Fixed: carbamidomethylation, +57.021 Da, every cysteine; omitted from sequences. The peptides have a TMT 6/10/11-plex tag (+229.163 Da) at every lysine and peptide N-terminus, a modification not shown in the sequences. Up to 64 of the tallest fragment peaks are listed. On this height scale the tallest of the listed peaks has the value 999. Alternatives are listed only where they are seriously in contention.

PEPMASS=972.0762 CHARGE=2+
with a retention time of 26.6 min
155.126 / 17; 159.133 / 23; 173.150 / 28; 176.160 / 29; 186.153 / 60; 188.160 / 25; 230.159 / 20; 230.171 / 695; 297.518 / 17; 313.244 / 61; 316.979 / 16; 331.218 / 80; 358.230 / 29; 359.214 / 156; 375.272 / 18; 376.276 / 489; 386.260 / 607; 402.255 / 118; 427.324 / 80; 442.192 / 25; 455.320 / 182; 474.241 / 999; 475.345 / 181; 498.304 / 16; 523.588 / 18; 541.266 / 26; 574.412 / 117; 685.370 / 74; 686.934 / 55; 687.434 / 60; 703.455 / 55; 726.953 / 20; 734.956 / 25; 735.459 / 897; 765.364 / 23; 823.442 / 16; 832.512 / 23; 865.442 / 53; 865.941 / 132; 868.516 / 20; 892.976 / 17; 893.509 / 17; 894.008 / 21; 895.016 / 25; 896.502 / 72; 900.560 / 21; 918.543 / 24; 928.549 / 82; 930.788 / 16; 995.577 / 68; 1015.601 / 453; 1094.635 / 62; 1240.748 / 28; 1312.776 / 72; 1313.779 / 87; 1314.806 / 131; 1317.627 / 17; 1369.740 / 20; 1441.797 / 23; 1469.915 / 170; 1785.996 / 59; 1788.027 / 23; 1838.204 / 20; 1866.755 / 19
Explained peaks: 376.276 -> y(1); 475.345 -> y(2); 574.412 -> y(3); 703.455 -> y(4); 918.543 -> y(6); 1015.601 -> y(7); 686.934 -> y(8)++; 1469.915 -> y(9); 735.459 -> y(9)++; 359.214 -> b(1); 474.241 -> b(2); 928.549 -> b(4); 1369.740 -> b(8); 685.370 -> b(8)++; 726.953 -> y(9)-NH3++; 1094.635 -> b(6)-H2O; 331.218 -> a(1); 900.560 -> a(4); 427.324 -> PK-CO internal; 442.192 -> PSQE internal; 455.320 -> PK internal; 541.266 -> PSQEV internal; 896.502 -> PKPSQE internal; 230.171 -> tag ion; 687.434 -> y(8)++ isotope
Proposed sequence: EDPKPSQEVVK
Match confidence: 99%
Elemental formula: C78[13C]12H150N17[15N]3O26 | Calculated mass: 1942.1344 Da | Precursor error: +1.8 ppm | Bonds covered: 9 of 10 | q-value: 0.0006 | From protein: Histone-lysine N-methyltransferase Smyd1 (Smyd1, P97443) | Position in protein: 293-303 | Species: Mus musculus | Order not shown by the fragments: S6-Q7

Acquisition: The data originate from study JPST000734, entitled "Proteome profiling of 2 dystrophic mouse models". Species sampled: Mus musculus. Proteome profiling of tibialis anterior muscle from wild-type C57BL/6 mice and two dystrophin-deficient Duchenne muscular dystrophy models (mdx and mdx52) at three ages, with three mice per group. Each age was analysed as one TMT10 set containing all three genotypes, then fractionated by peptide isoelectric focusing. Sample details: strain: C57BL/6 background; material: tibialis anterior muscle; health: mixed: healthy and Duchenne muscular dystrophy models; time: 80 weeks of age; multiplexed genotypes: wild type, mdx, mdx52 (3 mice each); fraction: IEF fraction 56. The sample was digested using trypsin. The mass spectrometer used was Q Exactive, with HCD as the fragmentation method.